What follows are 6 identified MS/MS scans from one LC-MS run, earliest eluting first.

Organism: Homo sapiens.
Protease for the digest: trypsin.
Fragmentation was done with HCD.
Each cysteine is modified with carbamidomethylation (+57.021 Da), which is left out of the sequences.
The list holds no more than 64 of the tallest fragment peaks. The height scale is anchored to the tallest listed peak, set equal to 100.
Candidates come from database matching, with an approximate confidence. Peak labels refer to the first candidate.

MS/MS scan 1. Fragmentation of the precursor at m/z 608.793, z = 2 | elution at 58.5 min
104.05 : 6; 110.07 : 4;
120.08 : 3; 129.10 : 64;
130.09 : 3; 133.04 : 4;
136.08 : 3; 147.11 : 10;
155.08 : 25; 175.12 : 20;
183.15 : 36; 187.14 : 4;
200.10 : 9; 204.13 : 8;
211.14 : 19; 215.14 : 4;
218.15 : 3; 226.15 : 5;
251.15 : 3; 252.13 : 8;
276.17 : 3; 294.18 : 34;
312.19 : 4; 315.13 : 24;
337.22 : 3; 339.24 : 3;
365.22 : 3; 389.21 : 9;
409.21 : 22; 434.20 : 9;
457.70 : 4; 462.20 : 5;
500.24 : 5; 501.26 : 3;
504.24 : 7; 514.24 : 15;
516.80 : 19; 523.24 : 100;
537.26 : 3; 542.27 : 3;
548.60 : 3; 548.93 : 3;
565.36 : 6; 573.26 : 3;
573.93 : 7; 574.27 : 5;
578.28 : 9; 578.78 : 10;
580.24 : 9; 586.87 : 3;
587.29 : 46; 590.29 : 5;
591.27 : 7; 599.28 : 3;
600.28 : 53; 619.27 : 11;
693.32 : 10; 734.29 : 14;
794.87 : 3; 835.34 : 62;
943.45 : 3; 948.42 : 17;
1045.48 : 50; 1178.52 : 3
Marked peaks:
175.12  y1
183.15  int PI-CO
187.14  int IT-CO
211.14  int PI
215.14  int IT
251.15  b2-H2O
252.13  b2-NH3
294.18  int PIT-H2O
312.19  int PIT
365.22  b3-NH3
389.21  y3
504.24  y4
514.24  y9-H2O^2
523.24  y9^2
600.28  precursor-NH3^2
619.27  y5
734.29  y6
835.34  y7
948.42  y8
1045.48  y9
Top candidate: (+43.01)-KPITDDDVDR
Probability: 99%

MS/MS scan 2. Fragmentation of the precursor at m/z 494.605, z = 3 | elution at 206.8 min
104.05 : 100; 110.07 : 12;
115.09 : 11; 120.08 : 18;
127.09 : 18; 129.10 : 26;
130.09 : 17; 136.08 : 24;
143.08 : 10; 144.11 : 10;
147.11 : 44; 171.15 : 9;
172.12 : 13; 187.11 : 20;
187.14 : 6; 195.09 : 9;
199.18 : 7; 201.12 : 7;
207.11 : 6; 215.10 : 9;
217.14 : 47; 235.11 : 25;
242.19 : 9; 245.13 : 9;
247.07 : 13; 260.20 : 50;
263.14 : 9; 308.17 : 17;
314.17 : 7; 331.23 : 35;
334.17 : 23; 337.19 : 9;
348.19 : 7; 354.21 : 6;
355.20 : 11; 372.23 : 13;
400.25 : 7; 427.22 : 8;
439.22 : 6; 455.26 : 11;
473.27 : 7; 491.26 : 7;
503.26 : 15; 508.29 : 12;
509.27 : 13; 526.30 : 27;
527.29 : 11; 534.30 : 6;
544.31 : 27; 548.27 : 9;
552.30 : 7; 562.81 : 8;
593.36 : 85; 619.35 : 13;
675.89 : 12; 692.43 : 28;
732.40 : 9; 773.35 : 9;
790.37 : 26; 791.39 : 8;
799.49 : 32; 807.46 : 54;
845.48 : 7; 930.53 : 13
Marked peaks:
104.05  imm M
129.10  y1-H2O
130.09  y1-NH3
136.08  imm Y
144.11  a1
147.11  y1
187.11  int DV-CO
201.12  int TV
207.11  int YA-CO
215.10  int DV
235.11  int YA
242.19  y2-H2O
247.07  int MD
260.20  y2
263.14  int VY
314.17  int DVV
331.23  y3
334.17  int VYA
348.19  int YAL
354.21  b3-H2O
355.20  b3-NH3
372.23  b3
455.26  b4-H2O
473.27  b4
526.30  b5-H2O
544.31  b5
593.36  y5
692.43  y6
773.35  b7-NH3
790.37  b7
807.46  y7
Top candidate: (+43.01)-KTVTAMDVVYALK
Probability: 99%

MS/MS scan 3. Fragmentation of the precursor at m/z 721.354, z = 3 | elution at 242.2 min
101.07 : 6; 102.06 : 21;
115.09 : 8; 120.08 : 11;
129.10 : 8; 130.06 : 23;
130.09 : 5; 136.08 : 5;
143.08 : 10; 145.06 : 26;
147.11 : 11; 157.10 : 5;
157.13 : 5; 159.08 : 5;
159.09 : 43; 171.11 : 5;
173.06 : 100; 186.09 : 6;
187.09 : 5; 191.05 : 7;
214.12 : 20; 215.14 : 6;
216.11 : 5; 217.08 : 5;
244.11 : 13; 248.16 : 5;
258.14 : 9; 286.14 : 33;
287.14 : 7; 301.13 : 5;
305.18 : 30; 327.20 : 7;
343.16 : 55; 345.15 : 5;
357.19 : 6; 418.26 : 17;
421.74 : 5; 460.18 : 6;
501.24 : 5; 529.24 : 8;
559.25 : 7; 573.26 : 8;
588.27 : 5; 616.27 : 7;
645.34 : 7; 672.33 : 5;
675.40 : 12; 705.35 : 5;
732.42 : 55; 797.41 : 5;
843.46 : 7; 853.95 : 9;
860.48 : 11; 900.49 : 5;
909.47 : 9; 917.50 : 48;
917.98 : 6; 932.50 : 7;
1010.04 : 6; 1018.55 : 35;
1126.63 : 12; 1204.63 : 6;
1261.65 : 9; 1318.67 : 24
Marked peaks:
101.07  imm Q
102.06  imm E
129.10  y1-H2O
130.09  y1-NH3
145.06  a1
147.11  y1
157.10  int VG
159.08  int TG
159.09  imm W
171.11  int IG
173.06  b1
186.09  int GQ
214.12  int VGG
216.11  int GW-CO
217.08  int TD
244.11  int GW
248.16  y2
258.14  a2
286.14  b2
287.14  int TGQ
301.13  int GGW
305.18  y3
343.16  b3
345.15  int GWT
357.19  int IGW
418.26  y4
421.74  y9-H2O^2
460.18  int GWTD
501.24  a4
529.24  b4
675.40  y7
732.42  y8
843.46  y9-NH3
860.48  y9
917.50  y10
1018.55  y11
1204.63  y12
1261.65  y13
1318.67  y14
Top candidate: (+43.01)-EIGWTDVGGWTGQGGSILGTK
Probability: 99%

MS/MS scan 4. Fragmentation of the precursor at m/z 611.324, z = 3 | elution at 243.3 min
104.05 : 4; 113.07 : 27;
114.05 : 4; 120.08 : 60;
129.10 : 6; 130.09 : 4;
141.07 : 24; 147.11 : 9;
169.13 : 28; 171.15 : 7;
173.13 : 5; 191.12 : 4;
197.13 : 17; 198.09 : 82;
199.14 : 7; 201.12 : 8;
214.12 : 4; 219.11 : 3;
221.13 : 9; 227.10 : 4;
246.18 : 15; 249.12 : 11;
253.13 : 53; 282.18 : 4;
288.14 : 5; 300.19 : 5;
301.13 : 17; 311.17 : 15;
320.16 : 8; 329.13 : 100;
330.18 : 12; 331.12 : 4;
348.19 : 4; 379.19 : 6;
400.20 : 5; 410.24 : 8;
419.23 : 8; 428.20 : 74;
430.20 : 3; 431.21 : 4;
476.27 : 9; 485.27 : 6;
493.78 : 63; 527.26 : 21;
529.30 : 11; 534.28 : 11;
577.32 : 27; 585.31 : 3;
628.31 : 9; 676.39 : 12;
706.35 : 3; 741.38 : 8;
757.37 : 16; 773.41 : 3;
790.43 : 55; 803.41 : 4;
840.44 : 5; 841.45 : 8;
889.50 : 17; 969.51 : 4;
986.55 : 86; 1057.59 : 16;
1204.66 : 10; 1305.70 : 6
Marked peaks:
104.05  imm M
113.07  a1
120.08  imm F
129.10  y1-H2O
130.09  y1-NH3
141.07  b1
147.11  y1
169.13  int PV-CO
171.15  int VV-CO
173.13  int VT-CO
191.12  int FA-CO
197.13  int PV
198.09  b2
199.14  int VV
201.12  int VT
214.12  int VN
219.11  int FA
221.13  int TF-CO
246.18  y2
249.12  int TF
282.18  int VVT-H2O
288.14  int GMV
300.19  int VVT
301.13  a3
311.17  int PVN
320.16  int TFA
329.13  b3
330.18  y6-NH3^2
348.19  int VTF
400.20  a4
410.24  int PVNV
419.23  int VTFA
428.20  b4
431.21  int VTTE
476.27  y4
485.27  y9-NH3^2
493.78  y9^2
527.26  b5
529.30  y10^2
577.32  y5
628.31  b6
676.39  y6
757.37  b7-H2O
773.41  y7-NH3
790.43  y7
889.50  y8
986.55  y9
1057.59  y10
1204.66  y11
1305.70  y12
Top candidate: (+43.01)-PGMVVTFAPVNVTTEVK
Probability: 99%

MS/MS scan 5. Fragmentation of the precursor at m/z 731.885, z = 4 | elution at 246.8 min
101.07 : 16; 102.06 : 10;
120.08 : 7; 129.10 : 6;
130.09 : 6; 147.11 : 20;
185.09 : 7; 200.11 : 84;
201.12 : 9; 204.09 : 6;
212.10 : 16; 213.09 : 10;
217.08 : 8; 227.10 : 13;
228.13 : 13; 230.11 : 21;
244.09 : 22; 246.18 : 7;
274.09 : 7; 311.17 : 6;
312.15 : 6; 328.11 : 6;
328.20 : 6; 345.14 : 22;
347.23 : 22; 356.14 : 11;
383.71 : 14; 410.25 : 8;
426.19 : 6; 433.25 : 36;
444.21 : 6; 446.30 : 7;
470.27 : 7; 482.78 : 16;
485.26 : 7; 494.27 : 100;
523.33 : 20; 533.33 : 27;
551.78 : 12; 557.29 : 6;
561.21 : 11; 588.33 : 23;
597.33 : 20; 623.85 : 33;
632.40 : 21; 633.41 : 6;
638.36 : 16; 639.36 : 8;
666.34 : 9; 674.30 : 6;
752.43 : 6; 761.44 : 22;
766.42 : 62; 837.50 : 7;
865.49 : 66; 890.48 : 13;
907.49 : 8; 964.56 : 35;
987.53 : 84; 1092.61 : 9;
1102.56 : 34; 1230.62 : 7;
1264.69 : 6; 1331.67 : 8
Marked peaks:
101.07  imm Q
102.06  imm E
129.10  y1-H2O
130.09  y1-NH3
147.11  y1
185.09  int DP-CO
200.11  b1
201.12  int LS
212.10  int QT-H2O
213.09  int DP
217.08  int SE
227.10  int PE
228.13  int QV
230.11  int QT
244.09  int DQ
246.18  y2
311.17  b5-NH3^2
345.14  int TQD
347.23  y3
356.14  int PEE
383.71  b6^2
410.25  b3
433.25  b7^2
446.30  y4
482.78  b8^2
485.26  y9-H2O^2
494.27  y9^2
523.33  b4
533.33  y5
551.78  y10^2
588.33  b10-H2O^2
597.33  b10^2
623.85  b11-H2O^2
632.40  y6
638.36  b5
761.44  y7
766.42  b6
837.50  a7
865.49  b7
890.48  y8
964.56  b8
987.53  y9
1092.61  b9
1102.56  y10
1230.62  y11
1264.69  b11
1331.67  y12
Top candidate: (+43.01)-RPLIDQVVQTALSETQDPEEVSVTVK
Probability: 99%

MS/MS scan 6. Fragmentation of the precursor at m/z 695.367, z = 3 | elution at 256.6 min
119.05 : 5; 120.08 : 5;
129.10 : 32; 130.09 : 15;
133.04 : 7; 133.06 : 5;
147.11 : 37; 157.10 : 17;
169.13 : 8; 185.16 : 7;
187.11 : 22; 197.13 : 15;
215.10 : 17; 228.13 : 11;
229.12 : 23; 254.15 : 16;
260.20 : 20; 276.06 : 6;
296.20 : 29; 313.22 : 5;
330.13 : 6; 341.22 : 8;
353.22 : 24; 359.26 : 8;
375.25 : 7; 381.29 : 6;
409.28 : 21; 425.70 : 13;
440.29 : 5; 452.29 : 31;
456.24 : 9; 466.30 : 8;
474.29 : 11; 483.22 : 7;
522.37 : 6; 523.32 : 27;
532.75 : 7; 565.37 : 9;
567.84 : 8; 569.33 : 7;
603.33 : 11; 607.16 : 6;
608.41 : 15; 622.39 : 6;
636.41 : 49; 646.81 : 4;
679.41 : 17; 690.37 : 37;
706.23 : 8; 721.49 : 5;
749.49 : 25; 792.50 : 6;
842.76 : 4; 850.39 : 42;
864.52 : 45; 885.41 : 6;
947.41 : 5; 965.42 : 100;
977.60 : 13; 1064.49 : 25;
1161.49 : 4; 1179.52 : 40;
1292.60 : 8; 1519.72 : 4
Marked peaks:
129.10  a1
130.09  y1-NH3
133.04  imm C(cam)
147.11  y1
157.10  b1
169.13  int PV-CO
187.11  int DV-CO
197.13  int PV
215.10  int DV
228.13  int IGG
229.12  int LD
254.15  b2
260.20  y2
276.06  int DC
296.20  int PVV
330.13  int DVD
341.22  int IGGL
353.22  b3
359.26  y3
409.28  int PVVI
425.70  y7^2
452.29  b4
466.30  int PVVIG
474.29  y4
483.22  y8^2
523.32  int PVVIGG
532.75  y9^2
565.37  b5
603.33  y5
622.39  b6
646.81  y11^2
679.41  b7
690.37  y6
792.50  b8
850.39  y7
947.41  y8-H2O
965.42  y8
1064.49  y9
1179.52  y10
1292.60  y11
1519.72  y14
Top candidate: (+43.01)-LPVVIGGLLDVDCSEDVIK
Probability: 99%